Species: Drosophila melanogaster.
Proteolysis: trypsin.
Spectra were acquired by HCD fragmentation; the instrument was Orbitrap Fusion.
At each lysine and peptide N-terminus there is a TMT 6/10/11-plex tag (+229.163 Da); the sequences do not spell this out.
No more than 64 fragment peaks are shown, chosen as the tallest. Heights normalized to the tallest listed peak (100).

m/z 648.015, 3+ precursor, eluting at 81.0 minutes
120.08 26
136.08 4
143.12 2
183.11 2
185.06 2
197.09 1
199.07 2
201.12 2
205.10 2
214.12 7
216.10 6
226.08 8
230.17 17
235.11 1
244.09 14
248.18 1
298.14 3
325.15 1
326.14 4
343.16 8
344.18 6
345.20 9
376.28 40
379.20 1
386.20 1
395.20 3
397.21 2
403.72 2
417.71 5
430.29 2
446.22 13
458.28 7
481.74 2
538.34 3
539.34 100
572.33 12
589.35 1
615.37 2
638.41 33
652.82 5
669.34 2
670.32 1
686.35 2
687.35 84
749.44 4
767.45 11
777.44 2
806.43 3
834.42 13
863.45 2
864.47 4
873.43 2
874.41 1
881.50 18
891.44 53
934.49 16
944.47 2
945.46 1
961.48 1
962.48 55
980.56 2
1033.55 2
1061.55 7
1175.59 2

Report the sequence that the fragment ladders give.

With a charge of 3+, the precursor at m/z 648.015 amounts to 1941.023 Da as a neutral molecule.

Take water plus a proton (19.018) as the start and read the y series from the C-terminus:
y1 376.28: +357.26 = K(+229.16)
y2 539.34: +163.06 = Y
y3 638.41: +99.07 = V
y4 767.45: +129.04 = E
y5 881.50: +114.05 = N
y6 980.56: +99.06 = V
Whole peptide (MH+) minus the last y ion: 961.47 = a gap of unknown composition

Series: b; read from: N-terminus; start: a proton (1.007):
b1 345.20: +344.19 = D with the terminal +229.16
b2 458.28: +113.08 = L/I
b3 572.33: +114.05 = N
b4 687.35: +115.02 = D
b5 834.42: +147.07 = F
b6 891.44: +57.02 = G
b7 962.48: +71.04 = A
b8 1061.55: +99.07 = V
b9 1175.59: +114.04 = N

Peptide matched to the spectrum: DLNDFGAVNEVYK, computed mass 1941.025 Da. Note that the steps do not separate L from I.

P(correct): 0.99
Labelled peaks: 120.08 -> imm(F); 136.08 -> imm(Y); 205.10 -> int. FG; 214.12 -> int. VN; 216.10 -> int. NE-CO; 226.08 -> int. NE-H2O; 230.17 -> cleaved tag; 244.09 -> int. NE; 343.16 -> int. LND; 345.20 -> b1; 376.28 -> y1; 430.29 -> a2; 458.28 -> b2; 539.34 -> y2; 572.33 -> b3; 638.41 -> y3; 669.34 -> b4-H2O; 670.32 -> b4-NH3; 687.35 -> b4; 749.44 -> y4-H2O; 767.45 -> y4; 806.43 -> a5; 834.42 -> b5; 863.45 -> a6; 864.47 -> y5-NH3; 873.43 -> b6-H2O; 874.41 -> b6-NH3; 881.50 -> y5; 891.44 -> b6; 934.49 -> a7; 944.47 -> b7-H2O; 945.46 -> b7-NH3; 962.48 -> b7; 980.56 -> y6; 1033.55 -> a8; 1061.55 -> b8; 1175.59 -> b9